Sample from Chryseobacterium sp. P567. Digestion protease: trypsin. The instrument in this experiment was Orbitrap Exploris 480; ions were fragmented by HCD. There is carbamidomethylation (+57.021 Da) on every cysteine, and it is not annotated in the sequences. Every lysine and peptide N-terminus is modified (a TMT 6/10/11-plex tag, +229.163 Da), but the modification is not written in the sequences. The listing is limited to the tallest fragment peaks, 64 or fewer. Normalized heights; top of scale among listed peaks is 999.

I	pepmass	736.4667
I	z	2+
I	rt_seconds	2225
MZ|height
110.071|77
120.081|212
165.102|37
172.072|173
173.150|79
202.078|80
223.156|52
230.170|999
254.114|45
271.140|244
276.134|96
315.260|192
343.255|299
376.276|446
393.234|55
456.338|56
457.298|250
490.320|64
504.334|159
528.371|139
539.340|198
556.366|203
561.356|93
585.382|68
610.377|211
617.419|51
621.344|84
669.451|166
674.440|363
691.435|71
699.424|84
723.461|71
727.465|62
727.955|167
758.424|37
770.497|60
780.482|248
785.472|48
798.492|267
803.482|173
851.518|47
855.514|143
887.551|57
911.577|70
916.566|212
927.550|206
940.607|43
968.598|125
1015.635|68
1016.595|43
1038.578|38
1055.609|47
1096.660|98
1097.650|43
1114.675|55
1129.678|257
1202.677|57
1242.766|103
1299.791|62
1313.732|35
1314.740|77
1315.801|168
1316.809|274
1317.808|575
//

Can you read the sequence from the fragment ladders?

The precursor at m/z 736.4667, charge 2+, has a neutral mass of 1470.919 Da.

y series, reading in from the C-terminus, initial value water plus a proton (19.018):
y1 376.276: +357.258 = K(+229.16)
y2 490.320: +114.044 = N
y3 561.356: +71.036 = A
y4 674.440: +113.084 = L/I
y6 887.551: +213.111 = a mass that would fit G + R, or N + V
y7 1016.595: +129.044 = E
y8 1129.678: +113.083 = L/I
MH+ exceeds the last y ion by 342.25, corresponding to L/I with the terminal +229.16

b ions, from the N-terminus, starting at a proton (1.007):
b1 343.255: +342.248 = L/I with the terminal +229.16
b2 456.338: +113.083 = L/I
b3 585.382: +129.044 = E
b4 699.424: +114.042 = N
b5 798.492: +99.068 = V
b6 911.577: +113.085 = L/I
b8 1096.660: +185.083 = a mass that would fit A + N, or G + Q
The gap from the last b ion to the whole peptide (MH+, less water) is 357.26, which corresponds to K(+229.16)

Result: ILENVIANK, 1470.918 Da (calculated). These steps cannot tell L from I.

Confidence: confident
Peak labels: 230.170 cleaved tag | 315.260 a1 | 343.255 b1 | 376.276 y1 | 456.338 b2 | 490.320 y2 | 561.356 y3 | 585.382 b3 | 674.440 y4 | 699.424 b4 | 727.465 p-H2O 2+ | 727.955 p-NH3 2+ | 770.497 a5 | 780.482 b5-H2O | 798.492 b5 | 887.551 y6 | 911.577 b6 | 1016.595 y7 | 1096.660 b8 | 1129.678 y8